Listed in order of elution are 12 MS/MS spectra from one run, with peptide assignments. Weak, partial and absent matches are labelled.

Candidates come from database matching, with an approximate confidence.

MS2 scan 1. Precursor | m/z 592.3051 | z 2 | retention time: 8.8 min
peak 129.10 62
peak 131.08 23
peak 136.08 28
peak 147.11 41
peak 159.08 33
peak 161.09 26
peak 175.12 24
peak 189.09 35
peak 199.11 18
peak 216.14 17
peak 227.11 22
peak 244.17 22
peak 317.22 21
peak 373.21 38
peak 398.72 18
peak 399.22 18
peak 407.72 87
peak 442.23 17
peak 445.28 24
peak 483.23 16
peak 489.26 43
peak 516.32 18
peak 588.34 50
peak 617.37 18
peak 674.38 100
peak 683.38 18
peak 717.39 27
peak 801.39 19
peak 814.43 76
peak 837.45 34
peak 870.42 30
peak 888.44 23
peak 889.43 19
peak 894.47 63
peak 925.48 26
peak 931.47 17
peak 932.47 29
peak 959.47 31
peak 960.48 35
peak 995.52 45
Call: TSTGYGTAGAAVK (prob. 99%)
Intensity explained: 43% | Cleavages seen: 9 of 12 | Measured neutral mass: 1182.596 Da
Fragment matches: 129.10 [y1-H2O] | 136.08 [Imm-Y] | 147.11 [y1] | 161.09 [a2] | 189.09 [b2] | 317.22 [y3] | 445.28 [y5] | 489.26 [y11-H2O++] | 516.32 [y6] | 617.37 [y7] | 674.38 [y8] | 837.45 [y9] | 894.47 [y10] | 995.52 [y11]
Further peaks fit a co-eluting peptide: EMLRAEASAPESKPEK [z=3] - 373.21 [y3] | 588.34 [y5] | 717.39 [y6] | 814.43 [y7] | 959.47 [b9]

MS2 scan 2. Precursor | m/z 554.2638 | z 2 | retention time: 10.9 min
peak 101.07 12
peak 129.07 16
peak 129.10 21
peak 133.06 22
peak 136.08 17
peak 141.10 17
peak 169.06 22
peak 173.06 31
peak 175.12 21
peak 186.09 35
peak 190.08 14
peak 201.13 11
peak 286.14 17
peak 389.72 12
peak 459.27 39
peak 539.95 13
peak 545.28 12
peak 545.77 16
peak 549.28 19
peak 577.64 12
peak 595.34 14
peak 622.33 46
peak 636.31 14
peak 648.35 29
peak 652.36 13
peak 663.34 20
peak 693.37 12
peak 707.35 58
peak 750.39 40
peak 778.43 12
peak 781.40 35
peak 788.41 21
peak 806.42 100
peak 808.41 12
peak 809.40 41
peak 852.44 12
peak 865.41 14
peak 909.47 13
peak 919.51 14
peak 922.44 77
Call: GQGDGAYGGGLR (prob. 99%)
Intensity explained: 34% | Cleavages seen: 7 of 11 | Measured neutral mass: 1106.513 Da
Fragment matches: 101.07 [Imm-Q] | 136.08 [Imm-Y] | 169.06 [b2-NH3] | 175.12 [y1] | 186.09 [b2] | 459.27 [y5] | 622.33 [y6] | 693.37 [y7] | 750.39 [y8] | 865.41 [y9] | 922.44 [y10]

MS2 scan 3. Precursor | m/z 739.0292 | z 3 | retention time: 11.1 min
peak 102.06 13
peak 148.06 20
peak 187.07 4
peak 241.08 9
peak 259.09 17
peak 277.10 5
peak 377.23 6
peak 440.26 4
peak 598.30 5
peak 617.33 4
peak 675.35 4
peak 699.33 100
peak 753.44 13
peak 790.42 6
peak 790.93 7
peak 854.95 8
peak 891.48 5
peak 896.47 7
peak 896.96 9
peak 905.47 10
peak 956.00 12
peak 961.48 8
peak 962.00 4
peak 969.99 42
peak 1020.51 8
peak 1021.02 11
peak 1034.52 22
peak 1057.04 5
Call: LRQLNQPAGTSARADETEEE (prob. 90%)
Intensity explained: 52% | Cleavages seen: 6 of 19 | Measured neutral mass: 2214.066 Da
Fragment matches: 102.06 [Imm-E] | 148.06 [y1] | 259.09 [y2-H2O] | 277.10 [y2] | 377.23 [b6++] | 753.44 [b6] | 790.42 [b15++] | 790.93 [b15++ isotope] | 854.95 [b16++] | 896.47 [b17-H2O++] | 896.96 [b17-NH3++] | 905.47 [b17++] | 961.48 [b18-NH3++] | 969.99 [b18++] | 1034.52 [b19++]

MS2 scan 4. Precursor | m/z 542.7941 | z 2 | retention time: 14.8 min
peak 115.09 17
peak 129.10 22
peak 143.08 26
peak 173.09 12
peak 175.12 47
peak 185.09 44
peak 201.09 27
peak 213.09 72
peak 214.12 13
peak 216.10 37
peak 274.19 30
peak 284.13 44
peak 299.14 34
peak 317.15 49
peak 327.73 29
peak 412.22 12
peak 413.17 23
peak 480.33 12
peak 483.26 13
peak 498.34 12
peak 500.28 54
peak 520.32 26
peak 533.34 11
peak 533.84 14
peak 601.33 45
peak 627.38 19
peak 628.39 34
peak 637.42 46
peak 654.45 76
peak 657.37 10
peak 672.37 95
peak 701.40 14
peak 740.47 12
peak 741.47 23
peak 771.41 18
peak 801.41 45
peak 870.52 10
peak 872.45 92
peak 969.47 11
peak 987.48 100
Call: EALNIPSGQR (prob. 90%)
Intensity explained: 9% | Cleavages seen: 4 of 9 | Measured neutral mass: 1083.574 Da
Fragment matches: 173.09 [a2] | 175.12 [y1] | 201.09 [b2] | 657.37 [y6] | 771.41 [y7]

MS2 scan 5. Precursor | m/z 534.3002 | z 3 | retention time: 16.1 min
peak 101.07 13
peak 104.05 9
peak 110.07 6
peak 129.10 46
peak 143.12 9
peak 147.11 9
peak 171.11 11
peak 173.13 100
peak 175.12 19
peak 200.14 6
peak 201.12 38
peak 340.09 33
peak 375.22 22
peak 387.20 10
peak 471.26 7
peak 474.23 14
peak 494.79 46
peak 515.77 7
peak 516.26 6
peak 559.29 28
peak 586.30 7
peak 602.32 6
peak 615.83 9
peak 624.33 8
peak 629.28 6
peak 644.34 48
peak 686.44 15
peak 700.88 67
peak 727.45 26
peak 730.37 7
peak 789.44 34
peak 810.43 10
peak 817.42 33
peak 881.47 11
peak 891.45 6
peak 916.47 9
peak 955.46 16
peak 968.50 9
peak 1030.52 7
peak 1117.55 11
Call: TVLGLSNVSQKSPDR (prob. 99%)
Intensity explained: 57% | Cleavages seen: 12 of 14 | Measured neutral mass: 1599.879 Da
Fragment matches: 101.07 [Imm-Q] | 143.12 [internal LG-CO] | 171.11 [internal LG] | 173.13 [a2] | 175.12 [y1] | 201.12 [b2] | 387.20 [y3] | 474.23 [y4] | 515.77 [y9++] | 559.29 [y10++] | 602.32 [y5] | 615.83 [y11++] | 644.34 [y12++] | 700.88 [y13++] | 730.37 [y6] | 817.42 [y7] | 916.47 [y8] | 1030.52 [y9] | 1117.55 [y10]

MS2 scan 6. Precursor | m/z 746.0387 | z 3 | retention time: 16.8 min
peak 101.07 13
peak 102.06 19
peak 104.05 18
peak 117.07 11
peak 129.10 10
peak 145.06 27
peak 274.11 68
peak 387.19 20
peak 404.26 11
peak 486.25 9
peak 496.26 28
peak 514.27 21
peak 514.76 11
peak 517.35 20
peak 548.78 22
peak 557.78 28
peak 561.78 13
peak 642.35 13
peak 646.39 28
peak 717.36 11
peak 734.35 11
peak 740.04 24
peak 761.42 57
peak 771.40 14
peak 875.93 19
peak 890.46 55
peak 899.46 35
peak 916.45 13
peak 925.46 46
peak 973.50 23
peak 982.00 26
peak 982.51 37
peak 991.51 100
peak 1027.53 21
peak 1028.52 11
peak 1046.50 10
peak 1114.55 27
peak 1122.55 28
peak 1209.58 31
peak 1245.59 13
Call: SGEIVREQQSMTEDEIRTK (prob. 99%)
Intensity explained: 95% | Cleavages seen: 15 of 18 | Measured neutral mass: 2235.094 Da
Fragment matches: 101.07 [Imm-Q] | 102.06 [Imm-E] | 104.05 [Imm-M] | 117.07 [a2] | 129.10 [y1-H2O] | 145.06 [b2] | 274.11 [b3] | 387.19 [b4] | 404.26 [y3] | 486.25 [b5] | 496.26 [y8++] | 514.27 [b9++] | 517.35 [y4] | 548.78 [b10-H2O++] | 557.78 [b10++] | 561.78 [y9++] | 642.35 [b6] | 646.39 [y5] | 740.04 [p-H2O+++] | 761.42 [y6] | 771.40 [b7] | 875.93 [y14++] | 890.46 [y7] | 899.46 [b8] | 916.45 [y15-H2O++] | 925.46 [y15++] | 973.50 [y8-H2O] | 982.00 [y16++] | 982.51 [y16++ isotope] | 991.51 [y8] | 1027.53 [b9] | 1114.55 [b10] | 1122.55 [y9] | 1209.58 [y10] | 1245.59 [b11]

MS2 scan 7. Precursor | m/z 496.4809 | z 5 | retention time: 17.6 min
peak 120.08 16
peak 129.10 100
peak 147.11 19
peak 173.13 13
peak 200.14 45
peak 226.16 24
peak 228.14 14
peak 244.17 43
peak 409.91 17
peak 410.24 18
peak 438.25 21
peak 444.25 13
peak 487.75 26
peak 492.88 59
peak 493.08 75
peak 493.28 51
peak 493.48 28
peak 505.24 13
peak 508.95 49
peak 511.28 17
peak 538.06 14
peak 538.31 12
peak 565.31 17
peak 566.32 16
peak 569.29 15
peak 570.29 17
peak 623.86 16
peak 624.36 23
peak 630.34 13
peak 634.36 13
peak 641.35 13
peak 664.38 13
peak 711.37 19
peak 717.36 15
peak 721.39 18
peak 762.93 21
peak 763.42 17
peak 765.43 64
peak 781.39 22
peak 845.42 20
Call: ESIAKAEPKPAEVRESIAKAEPK (prob. 60%) or none of these (prob. 40%)
Measured neutral mass: 2477.368 Da
Fragment matches: 129.10 [y1-H2O] | 147.11 [y1] | 226.16 [y2-H2O] | 244.17 [y2] | 409.91 [y11+++] | 410.24 [y11+++ isotope] | 444.25 [y4] | 492.88 [p-H2O^5] | 493.08 [p-NH3^5] | 493.28 [p-NH3^5 isotope] | 493.48 [p-NH3^5 2nd isotope] | 508.95 [y14+++] | 711.37 [b7-H2O] | 762.93 [y14++]

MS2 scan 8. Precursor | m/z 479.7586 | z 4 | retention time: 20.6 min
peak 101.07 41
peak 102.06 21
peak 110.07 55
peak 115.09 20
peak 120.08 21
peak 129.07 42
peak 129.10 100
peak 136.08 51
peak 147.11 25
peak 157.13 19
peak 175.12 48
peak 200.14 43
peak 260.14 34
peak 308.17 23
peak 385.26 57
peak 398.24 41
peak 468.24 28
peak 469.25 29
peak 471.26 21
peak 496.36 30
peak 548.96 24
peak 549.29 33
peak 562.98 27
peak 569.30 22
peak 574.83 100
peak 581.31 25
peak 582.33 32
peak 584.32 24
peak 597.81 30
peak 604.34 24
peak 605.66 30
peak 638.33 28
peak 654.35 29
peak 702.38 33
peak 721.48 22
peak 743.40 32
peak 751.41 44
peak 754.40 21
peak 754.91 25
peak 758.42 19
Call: TGIHVNYM[Oxidation]KLQETPLR (prob. 90%)
Intensity explained: 35% | Cleavages seen: 7 of 15 | Measured neutral mass: 1915.005 Da
Fragment matches: 101.07 [Imm-Q] | 102.06 [Imm-E] | 110.07 [Imm-H] | 136.08 [Imm-Y] | 175.12 [y1] | 308.17 [y5++] | 385.26 [y3] | 548.96 [y13+++] | 549.29 [y13+++ isotope] | 581.31 [b15+++] | 605.66 [y15+++] | 743.40 [y6] | 754.40 [y12++] | 754.91 [y12++ isotope]

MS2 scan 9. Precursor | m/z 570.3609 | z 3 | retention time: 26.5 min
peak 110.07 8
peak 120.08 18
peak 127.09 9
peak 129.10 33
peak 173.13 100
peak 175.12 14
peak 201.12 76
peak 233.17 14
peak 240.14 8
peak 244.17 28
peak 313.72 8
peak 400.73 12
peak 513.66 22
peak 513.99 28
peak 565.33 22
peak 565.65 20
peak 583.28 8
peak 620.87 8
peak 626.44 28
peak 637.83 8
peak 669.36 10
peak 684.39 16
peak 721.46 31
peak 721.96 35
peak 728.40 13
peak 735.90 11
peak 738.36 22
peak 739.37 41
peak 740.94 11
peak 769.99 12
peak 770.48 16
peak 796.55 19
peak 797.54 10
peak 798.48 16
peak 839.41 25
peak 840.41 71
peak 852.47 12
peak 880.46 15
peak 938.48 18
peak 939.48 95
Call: LGPPLAQHVGIPLLKR (prob. 90%)
Intensity explained: 23% | Cleavages seen: 5 of 15 | Measured neutral mass: 1708.061 Da
Fragment matches: 110.07 [Imm-H] | 175.12 [y1] | 313.72 [y5++] | 513.66 [y14+++] | 513.99 [y14+++ isotope] | 626.44 [y5] | 721.46 [y13++] | 721.96 [y13++ isotope] | 769.99 [y14++] | 770.48 [y14++ isotope] | 796.55 [y7]

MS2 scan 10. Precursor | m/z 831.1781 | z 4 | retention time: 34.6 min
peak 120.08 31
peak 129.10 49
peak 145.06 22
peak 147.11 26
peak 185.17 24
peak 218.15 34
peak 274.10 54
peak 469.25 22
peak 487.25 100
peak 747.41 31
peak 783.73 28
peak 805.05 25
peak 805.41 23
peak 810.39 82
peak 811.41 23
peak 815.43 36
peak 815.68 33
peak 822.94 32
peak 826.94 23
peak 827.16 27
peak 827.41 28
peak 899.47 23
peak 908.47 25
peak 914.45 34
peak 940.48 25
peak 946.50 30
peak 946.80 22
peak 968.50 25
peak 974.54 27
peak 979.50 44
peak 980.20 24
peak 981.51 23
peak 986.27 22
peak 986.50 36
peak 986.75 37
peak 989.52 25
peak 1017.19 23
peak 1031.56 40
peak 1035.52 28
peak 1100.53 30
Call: SGEIVREQQSM[Oxidation]TEDEIRTKVLEFIPGDAK (prob. 90%)
Intensity explained: 34% | Cleavages seen: 8 of 28 | Measured neutral mass: 3320.683 Da
Fragment matches: 120.08 [Imm-F] | 129.10 [y1-H2O] | 145.06 [b2] | 147.11 [y1] | 218.15 [y2] | 274.10 [b3] | 469.25 [y5-H2O] | 487.25 [y5] | 747.41 [y7] | 899.47 [b8] | 989.52 [y9] | 1035.52 [b27+++]

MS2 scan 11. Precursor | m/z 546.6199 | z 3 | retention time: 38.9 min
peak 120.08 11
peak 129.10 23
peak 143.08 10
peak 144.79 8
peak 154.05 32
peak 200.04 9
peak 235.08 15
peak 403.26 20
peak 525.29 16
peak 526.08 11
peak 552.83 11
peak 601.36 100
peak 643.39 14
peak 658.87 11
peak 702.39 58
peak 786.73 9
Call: SM[Oxidation]SDPIADFLTRIR (prob. 90%)
Intensity explained: 63% | Cleavages seen: 5 of 13 | Measured neutral mass: 1636.838 Da
Fragment matches: 120.08 [Imm-F] | 235.08 [b2] | 403.26 [y6++] | 552.83 [y9++] | 601.36 [y10++] | 658.87 [y11++] | 702.39 [y12++]

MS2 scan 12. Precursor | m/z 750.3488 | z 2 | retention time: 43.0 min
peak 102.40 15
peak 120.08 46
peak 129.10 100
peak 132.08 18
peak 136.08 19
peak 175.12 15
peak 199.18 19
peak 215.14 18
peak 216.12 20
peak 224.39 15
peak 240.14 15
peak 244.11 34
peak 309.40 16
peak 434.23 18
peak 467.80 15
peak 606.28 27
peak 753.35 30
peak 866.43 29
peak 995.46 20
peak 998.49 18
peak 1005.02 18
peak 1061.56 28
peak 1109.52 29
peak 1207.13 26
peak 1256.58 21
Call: GWFNELFGDEGTK (prob. 99%)
Intensity explained: 60% | Cleavages seen: 7 of 12 | Measured neutral mass: 1498.683 Da
Fragment matches: 120.08 [Imm-F] | 129.10 [y1-H2O] | 216.12 [a2] | 244.11 [b2] | 434.23 [y4] | 606.28 [y6] | 753.35 [y7] | 866.43 [y8] | 995.46 [y9] | 1109.52 [y10] | 1256.58 [y11]

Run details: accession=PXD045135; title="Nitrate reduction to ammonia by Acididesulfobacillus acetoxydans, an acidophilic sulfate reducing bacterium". The material is from Acididesulfobacillus acetoxydans. Experimental condition: strain: DSM 29876; material: cells; medium: anoxic basal medium with glycerol and yeast extract; time: mid-exponential phase; treatment: sulfate as electron acceptor (20 mM sulfate). Proteolytic enzyme: trypsin. Spectra from Orbitrap Exploris 480, fragmentation method HCD.